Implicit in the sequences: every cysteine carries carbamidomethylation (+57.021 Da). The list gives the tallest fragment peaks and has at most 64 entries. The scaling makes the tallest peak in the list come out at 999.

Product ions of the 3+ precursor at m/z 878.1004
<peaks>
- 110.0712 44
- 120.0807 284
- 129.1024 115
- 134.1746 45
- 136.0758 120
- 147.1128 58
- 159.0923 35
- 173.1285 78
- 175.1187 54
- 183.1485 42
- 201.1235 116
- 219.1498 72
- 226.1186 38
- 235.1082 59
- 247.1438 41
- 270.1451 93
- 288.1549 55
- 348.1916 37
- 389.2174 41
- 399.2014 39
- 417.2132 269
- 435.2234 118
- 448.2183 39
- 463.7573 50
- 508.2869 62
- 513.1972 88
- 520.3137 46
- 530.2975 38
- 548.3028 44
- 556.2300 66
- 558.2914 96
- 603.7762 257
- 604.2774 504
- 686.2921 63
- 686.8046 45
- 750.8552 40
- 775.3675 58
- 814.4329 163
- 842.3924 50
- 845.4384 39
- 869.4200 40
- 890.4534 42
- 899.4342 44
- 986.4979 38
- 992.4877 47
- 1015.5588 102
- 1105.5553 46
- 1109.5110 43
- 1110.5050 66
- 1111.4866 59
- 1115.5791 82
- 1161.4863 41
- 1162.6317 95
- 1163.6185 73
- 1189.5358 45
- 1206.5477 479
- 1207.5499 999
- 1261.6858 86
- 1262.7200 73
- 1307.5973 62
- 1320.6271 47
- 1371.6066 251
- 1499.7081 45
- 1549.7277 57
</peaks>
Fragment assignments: none
Rank 1: none found
Measured neutral mass: 2631.279 Da

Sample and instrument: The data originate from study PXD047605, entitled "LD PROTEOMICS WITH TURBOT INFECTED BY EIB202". Organism(s): Scophthalmus maximus. Sample details: material: liver lipid droplets; time: 48 hours post-injection; treatment: PBS injection (control). The proteins underwent trypsin digestion. Recorded with HCD fragmentation (instrument: Q Exactive HF).